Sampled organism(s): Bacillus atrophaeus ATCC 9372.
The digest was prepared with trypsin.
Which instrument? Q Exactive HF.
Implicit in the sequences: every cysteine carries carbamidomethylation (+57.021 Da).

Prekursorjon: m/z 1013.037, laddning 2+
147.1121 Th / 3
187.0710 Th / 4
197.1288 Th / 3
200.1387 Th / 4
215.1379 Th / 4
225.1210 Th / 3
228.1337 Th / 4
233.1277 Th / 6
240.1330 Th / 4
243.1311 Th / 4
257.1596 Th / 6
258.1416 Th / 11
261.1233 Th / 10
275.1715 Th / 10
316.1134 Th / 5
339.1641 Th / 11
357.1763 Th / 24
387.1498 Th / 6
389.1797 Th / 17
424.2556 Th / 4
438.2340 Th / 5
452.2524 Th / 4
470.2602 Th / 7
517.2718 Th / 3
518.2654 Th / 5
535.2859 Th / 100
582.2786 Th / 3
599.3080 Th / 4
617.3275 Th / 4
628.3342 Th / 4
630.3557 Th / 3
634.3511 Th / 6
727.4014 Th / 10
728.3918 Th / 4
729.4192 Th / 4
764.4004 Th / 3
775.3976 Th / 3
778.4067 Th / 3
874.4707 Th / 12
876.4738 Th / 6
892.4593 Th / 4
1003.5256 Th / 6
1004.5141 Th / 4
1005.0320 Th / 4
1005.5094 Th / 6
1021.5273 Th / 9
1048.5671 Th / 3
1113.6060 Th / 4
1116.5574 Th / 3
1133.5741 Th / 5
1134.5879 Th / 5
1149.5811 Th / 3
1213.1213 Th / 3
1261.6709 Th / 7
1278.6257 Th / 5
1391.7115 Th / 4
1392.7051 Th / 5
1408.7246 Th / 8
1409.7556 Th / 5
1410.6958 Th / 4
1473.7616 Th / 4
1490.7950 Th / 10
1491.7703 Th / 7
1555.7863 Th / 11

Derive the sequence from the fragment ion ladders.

A neutral mass of 2024.059 Da follows from the precursor at m/z 1013.037 with charge 2+.

y-ion ladder, read starting at the C-terminus, from H2O plus a proton (19.018):
y1 147.1121: +128.0943 = K
y2 275.1715: +128.0594 = Q
y3 438.2340: +163.0625 = Y
y4 535.2859: +97.0519 = P
y5 634.3511: +99.0652 = V
y7 876.4738: +242.1227 = a gap that could be E + L/I, or K + N
y8 1005.5094: +129.0356 = E
y9 1133.5741: +128.0647 = Q
y10 1261.6709: +128.0968 = K
y11 1408.7246: +147.0537 = F
y12 1555.7863: +147.0617 = F
From the final y ion to the whole peptide (MH+): 469.28 = a gap that this step does not resolve

b ladder, read from the N-terminal end, beginning with a proton (1.007):
b2 243.1311: +242.1238 = a gap that could be E + L/I, or K + N
b3 357.1763: +114.0452 = N
b4 470.2602: +113.0839 = L/I
b5 617.3275: +147.0673 = F
b6 764.4004: +147.0729 = F
b 1149.5811: +385.1807 = a gap that this step does not resolve
b 1278.6257: +129.0446 = E
b 1391.7115: +113.0858 = L/I
b 1490.7950: +99.0835 = V

These steps get as far as {242.1238}NLFFKQEELVPYQK, leaving the gaps open. Read L as L or I.

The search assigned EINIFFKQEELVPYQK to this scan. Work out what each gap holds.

Gap 242.1238 -> EI (242.127)
Peptide mass: 2024.062 Da (calculated).

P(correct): 0.99
Labelled peaks:
- y1, 147.1121
- y2, 275.1715
- y3, 438.2340
- y4, 535.2859
- y5, 634.3511
- y7, 876.4738
- y8, 1005.5094
- y9, 1133.5741
- y10, 1261.6709
- y11, 1408.7246
- y12, 1555.7863
- y12 2+, 778.4067
- b2, 243.1311
- b3, 357.1763
- b4, 470.2602
- b5, 617.3275
- b6, 764.4004
- b9, 1149.5811
- b10, 1278.6257
- b11, 1391.7115
- b12, 1490.7950
- y2-H2O, 257.1596
- y2-NH3, 258.1416
- y4-H2O, 517.2718
- y4-NH3, 518.2654
- y9-NH3, 1116.5574
- b2-H2O, 225.1210
- b3-H2O, 339.1641
- b4-H2O, 452.2524
- b5-H2O, 599.3080
- b7-H2O, 874.4707
- b8-NH3, 1003.5256
- b12-NH3, 1473.7616
- a2, 215.1379
- prec-NH3 2+, 1004.5141
- int(VP), 197.1288
- int(IN-CO), 200.1387
- int(IN), 228.1337
- int(PY-CO), 233.1277
- int(PY), 261.1233
- int(QEE), 387.1498
- int(PYQ), 389.1797
- b11 iso1, 1392.7051